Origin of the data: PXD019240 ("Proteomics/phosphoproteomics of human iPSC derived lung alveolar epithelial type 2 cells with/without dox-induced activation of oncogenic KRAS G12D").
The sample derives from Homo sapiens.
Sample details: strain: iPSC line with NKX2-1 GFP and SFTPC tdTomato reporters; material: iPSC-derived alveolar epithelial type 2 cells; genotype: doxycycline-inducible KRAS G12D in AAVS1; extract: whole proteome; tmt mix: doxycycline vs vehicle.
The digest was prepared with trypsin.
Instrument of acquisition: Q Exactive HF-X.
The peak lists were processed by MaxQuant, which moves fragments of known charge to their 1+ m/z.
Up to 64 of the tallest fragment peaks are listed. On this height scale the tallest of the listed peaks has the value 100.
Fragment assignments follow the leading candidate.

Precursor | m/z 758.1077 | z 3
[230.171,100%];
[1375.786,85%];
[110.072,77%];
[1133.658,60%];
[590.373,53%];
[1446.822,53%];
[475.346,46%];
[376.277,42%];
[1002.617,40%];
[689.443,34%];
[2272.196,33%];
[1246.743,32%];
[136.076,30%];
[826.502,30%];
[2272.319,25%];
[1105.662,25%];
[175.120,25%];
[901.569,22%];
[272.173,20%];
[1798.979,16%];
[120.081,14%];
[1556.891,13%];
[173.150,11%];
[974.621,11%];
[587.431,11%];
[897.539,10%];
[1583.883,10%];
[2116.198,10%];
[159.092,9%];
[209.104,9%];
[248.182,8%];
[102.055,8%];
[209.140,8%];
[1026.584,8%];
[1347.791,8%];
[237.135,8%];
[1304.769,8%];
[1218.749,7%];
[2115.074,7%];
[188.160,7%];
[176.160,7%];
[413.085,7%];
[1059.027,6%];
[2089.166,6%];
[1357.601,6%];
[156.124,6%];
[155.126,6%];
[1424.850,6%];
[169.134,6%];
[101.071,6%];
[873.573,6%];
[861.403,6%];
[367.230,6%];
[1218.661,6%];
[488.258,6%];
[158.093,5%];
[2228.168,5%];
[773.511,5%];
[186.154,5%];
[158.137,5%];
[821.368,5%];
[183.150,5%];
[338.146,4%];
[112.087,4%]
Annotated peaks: y1+ +K[+229.1629] 376.277; y2+ +V 475.346; y3+ +D 590.373; y4+ +V 689.443; y5+ +H 826.502; y6+ +A 897.539; y7+ +E 1026.584; b1+ +[+229.1629]-K[+229.1629] 587.431; b2+ +W 773.511; b3+ +Q 901.569; b4+ +T 1002.617; b5+ +M 1133.658; b6+ +I 1246.743; b7+ +E 1375.786; b8+ +A 1446.822; b9+ +H 1583.883; a3+ 873.573; a4+ 974.621; a5+ 1105.662; a6+ 1218.749; a7+ 1347.791; parent+ 2272.319; internal AH 209.104; internal HV-CO 209.140; internal HV 237.135; internal EAH 338.146; Imm-Q 101.071; Imm-E 102.055; Imm-H 110.072; Imm-W 159.092; cleaved tag 230.171
Best hit: [+229.1629]-K[+229.1629]WQTMIEAHVDVK[+229.1629] - very high
Bond coverage: 12 of 12; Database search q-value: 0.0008; From protein: Small ribosomal subunit protein eS1 (RPS3A, P61247); Taxon: Homo sapiens; Stretches of unproven order: none